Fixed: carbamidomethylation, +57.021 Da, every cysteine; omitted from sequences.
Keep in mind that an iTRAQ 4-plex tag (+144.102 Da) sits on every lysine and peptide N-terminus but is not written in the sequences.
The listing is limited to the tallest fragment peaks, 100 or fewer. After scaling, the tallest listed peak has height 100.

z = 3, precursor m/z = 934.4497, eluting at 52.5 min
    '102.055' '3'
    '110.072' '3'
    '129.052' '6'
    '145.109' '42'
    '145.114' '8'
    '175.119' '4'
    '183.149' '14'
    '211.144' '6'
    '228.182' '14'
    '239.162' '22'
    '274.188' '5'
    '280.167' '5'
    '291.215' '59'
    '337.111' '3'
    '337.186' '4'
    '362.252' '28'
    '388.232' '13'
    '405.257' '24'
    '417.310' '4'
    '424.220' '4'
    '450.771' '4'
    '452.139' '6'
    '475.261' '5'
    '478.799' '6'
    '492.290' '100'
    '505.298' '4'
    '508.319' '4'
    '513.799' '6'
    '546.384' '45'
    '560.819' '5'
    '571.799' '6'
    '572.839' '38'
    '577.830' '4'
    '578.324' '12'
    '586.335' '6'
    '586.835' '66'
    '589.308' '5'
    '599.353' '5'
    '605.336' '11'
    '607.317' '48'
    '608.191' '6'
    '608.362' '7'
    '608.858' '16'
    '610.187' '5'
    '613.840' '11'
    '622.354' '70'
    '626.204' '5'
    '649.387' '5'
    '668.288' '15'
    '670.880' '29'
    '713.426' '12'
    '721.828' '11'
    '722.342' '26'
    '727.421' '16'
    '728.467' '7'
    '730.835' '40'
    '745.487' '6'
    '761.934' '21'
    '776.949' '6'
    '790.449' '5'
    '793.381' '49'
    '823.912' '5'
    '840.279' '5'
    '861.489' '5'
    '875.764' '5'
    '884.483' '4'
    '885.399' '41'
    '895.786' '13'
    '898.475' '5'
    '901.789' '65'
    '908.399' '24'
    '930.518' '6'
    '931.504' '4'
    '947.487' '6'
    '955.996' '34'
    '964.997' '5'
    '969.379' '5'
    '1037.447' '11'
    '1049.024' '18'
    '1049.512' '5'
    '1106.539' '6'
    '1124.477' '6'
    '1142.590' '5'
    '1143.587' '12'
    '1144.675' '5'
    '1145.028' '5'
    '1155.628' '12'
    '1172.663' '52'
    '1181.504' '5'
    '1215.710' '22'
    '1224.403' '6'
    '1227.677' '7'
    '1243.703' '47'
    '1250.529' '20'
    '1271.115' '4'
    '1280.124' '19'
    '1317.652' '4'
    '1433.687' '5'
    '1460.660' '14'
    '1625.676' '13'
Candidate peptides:
- KTARPNSEAPLS[Phospho]GSEDADDSNK, 99%
PTMs: phosphorylation on S12
Calculated monoisotopic mass: 2800.3242 Da
Intensity explained: 67%
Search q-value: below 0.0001
Organism: Mus musculus
Assigned peaks: y3 (492.290), b9^2+ (622.354), b8^2+ (586.835), parent-98^3+ (901.789), y1 (291.215), b8 (1172.663), y6 (793.381), y4 (607.317), b9 (1243.703), tag ion (145.109), y13-98^2+ (730.835), b16-98^2+ (955.996), b10^2+ (670.880), y5 (722.342), y7 (908.399), y2 (405.257), a9 (1215.710), b12-98^2+ (761.934), y11-98 (1250.529), b18-98^2+ (1049.024), b11^2+ (727.421), y13-98 (1460.660), internal PL-28 (183.149), y2-17 (388.232), b8-17 (1155.628), b8-17^2+ (578.324), b9-17^2+ (613.840), y8 (1037.447), b4-17 (728.467), b7-17^2+ (513.799), y9 (1124.477), internal PL (211.144), b6^2+ (478.799), b4 (745.487), b19-98^2+ (1106.539), b15-98^2+ (898.475), y3-17 (475.261), y1-17 (274.188), y4-18 (589.308), b13-98^2+ (790.449), y10 (1181.504), a8 (1144.675), b1 (417.310), b8-18^2+ (577.830), imm. E (102.055)

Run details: Sample: Mus musculus. Experimental condition: material: primary astrocytes; extract: singly phosphorylated peptides; fraction: 2. Proteins were digested with trypsin. MS/MS acquired on Q Exactive.